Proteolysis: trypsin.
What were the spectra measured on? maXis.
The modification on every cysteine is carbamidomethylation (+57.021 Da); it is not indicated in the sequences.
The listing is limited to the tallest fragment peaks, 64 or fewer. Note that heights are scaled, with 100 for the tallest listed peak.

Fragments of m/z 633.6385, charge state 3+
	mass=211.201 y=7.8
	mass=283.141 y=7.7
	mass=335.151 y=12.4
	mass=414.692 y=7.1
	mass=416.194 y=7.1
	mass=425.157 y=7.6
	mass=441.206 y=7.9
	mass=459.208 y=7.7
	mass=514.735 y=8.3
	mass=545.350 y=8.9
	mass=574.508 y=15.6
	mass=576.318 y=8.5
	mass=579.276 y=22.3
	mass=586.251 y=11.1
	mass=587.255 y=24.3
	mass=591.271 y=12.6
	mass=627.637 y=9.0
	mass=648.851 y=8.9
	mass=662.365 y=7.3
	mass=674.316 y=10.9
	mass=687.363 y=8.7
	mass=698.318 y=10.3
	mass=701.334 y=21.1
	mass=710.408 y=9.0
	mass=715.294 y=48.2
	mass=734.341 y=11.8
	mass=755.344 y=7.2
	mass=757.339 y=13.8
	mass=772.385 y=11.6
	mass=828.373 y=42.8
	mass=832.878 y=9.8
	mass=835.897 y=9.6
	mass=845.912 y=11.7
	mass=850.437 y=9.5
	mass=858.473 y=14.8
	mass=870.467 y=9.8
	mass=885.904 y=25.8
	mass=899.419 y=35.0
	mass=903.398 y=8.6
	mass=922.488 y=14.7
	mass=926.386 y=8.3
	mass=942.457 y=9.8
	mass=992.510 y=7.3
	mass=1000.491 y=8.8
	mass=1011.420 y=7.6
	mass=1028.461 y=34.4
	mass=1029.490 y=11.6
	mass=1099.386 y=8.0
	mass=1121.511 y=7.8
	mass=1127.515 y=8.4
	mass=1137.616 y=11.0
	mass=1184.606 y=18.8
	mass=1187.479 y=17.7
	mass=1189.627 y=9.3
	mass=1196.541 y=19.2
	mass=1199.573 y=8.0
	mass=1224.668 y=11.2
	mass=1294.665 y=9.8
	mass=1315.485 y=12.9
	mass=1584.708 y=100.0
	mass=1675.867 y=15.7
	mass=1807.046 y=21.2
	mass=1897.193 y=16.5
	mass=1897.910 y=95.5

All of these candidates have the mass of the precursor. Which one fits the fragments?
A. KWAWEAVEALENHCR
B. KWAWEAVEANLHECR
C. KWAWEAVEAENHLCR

It is A, KWAWEAVEALENHCR.

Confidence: almost certain
Interpreted peaks: 335.15 is y2; 586.25 is y4; 715.29 is y5; 828.37 is y6; 414.69 is y6 2+; 899.42 is y7; 1028.46 is y8; 514.74 is y8 2+; 1127.52 is y9; 757.34 is y12 2+; 1584.71 is y13; 885.90 is y14 2+; 701.33 is b5; 772.39 is b6; 1000.49 is b8; 1184.61 is b10; 441.21 is y7-H2O 2+; 1011.42 is y8-NH3; 591.27 is y10-NH3 2+; 755.34 is b6-NH3; 627.64 is precursor-H2O 3+